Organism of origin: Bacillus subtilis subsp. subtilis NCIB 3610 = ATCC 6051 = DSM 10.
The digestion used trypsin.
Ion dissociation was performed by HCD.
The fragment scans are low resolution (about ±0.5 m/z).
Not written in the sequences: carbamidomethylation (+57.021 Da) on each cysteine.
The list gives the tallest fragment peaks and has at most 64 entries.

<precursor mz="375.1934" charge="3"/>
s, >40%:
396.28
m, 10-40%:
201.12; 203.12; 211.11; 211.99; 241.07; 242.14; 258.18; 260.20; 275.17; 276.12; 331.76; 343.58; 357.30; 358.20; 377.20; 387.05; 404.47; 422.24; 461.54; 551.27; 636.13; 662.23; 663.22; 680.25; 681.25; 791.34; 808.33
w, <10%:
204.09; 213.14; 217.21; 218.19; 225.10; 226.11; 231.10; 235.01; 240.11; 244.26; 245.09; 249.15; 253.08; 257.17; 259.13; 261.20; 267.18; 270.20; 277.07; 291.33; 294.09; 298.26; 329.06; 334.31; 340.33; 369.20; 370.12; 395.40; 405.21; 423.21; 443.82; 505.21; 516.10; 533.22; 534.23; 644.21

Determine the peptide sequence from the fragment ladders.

Neutral precursor mass: 1122.558 Da, from m/z 375.1934 at charge 3+.

y ladder (C-terminus first), start = water + proton (19.018):
y2 275.17: +256.15 = a mass that would fit K/Q + K/Q
y3 422.24: +147.07 = F
y4 551.27: +129.03 = E
y5 680.25: +128.98 = E
y6 808.33: +128.08 = K/Q
Last y -> MH+ (whole peptide): 315.24 = a gap that may be E + W (this step gives no order)

Together the steps give [315.24 Da](K/Q)EEF[256.15 Da], with each open stretch written as its mass.

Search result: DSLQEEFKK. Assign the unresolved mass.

The gap of 315.24 is DSL, calculated 315.143.
The gap of 256.15 is KK, calculated 256.190.
The whole peptide comes to 1122.556 Da, against 1122.558 measured.

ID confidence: 99%
Identified fragments: 203.12 b2 | 257.17 y2-H2O | 258.18 y2-NH3 | 275.17 y2 | 276.12 y4++ | 405.21 y3-NH3 or y6++ | 422.24 y3 | 423.21 y3 isotope | 461.54 y7++ | 505.21 y8++ | 551.27 y4 | 680.25 y5 | 681.25 y5 isotope | 791.34 y6-NH3 | 808.33 y6